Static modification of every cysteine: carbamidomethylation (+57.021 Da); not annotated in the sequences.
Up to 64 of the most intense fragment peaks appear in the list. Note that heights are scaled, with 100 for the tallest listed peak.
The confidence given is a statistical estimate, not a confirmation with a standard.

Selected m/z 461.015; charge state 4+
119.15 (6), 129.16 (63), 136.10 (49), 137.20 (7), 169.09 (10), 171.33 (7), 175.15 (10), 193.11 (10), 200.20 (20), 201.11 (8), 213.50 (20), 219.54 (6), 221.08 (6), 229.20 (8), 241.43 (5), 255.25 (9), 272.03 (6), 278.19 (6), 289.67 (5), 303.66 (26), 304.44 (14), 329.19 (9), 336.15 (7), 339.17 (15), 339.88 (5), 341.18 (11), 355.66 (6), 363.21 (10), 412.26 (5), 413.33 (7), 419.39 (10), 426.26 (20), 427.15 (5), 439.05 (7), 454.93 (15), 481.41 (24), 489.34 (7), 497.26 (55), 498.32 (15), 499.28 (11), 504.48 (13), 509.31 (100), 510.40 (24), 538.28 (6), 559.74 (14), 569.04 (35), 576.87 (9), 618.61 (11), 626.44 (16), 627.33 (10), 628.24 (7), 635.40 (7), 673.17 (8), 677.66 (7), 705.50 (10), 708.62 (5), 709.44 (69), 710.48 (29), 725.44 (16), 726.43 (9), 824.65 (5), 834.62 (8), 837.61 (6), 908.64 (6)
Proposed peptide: LARPAPVEVAKPDAPGPR, confident
Elemental formula: C82H137N25O23
Calculated mass: 1840.0319 Da
Cleavages seen: 14 of 17
Taxon: Methylorubrum extorquens
Order taken from the database: A2-R3, P4-A5, P12-D13
Peak labels:
119.15 6 ?
129.16 63 ?
136.10 49 ?
137.20 7 ?
169.09 10 ?
171.33 7 ?
175.15 10 y1
193.11 10 ?
200.20 20 ?
201.11 8 ?
213.50 20 ?
219.54 6 ?
221.08 6 ?
229.20 8 ?
241.43 5 ?
255.25 9 b5 2+
272.03 6 y2
278.19 6 ?
289.67 5 ?
303.66 26 b6 2+ or y9 3+
304.44 14 ?
329.19 9 y3
336.15 7 ?
339.17 15 ?
339.88 5 ?
341.18 11 b3
355.66 6 ?
363.21 10 ?
412.26 5 ?
413.33 7 ?
419.39 10 y8 2+
426.26 20 y4
427.15 5 y4 iso1
439.05 7 ?
454.93 15 y9 2+
481.41 24 ?
489.34 7 ?
497.26 55 y5
498.32 15 y5 iso1
499.28 11 ?
504.48 13 y10 2+
509.31 100 b5
510.40 24 b5 iso1
538.28 6 ?
559.74 14 ?
569.04 35 y11 2+
576.87 9 y17 3+
618.61 11 y12 2+
626.44 16 ?
627.33 10 ?
628.24 7 ?
635.40 7 ?
673.17 8 ?
677.66 7 ?
705.50 10 b7
708.62 5 b14 2+
709.44 69 y7
710.48 29 y7 iso1
725.44 16 ?
726.43 9 ?
824.65 5 ?
834.62 8 ?
837.61 6 ?
908.64 6 y9

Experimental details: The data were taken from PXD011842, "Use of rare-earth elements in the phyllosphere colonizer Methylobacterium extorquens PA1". The biological material was derived from Methylorubrum extorquens PA1. Sample details: strain: PA1; material: bacterial cells. Proteins were proteolysed with trypsin. The measurements used Orbitrap Fusion as the mass spectrometer and HCD for fragmentation. Low-resolution MS/MS; allow 0.5 m/z on fragment masses.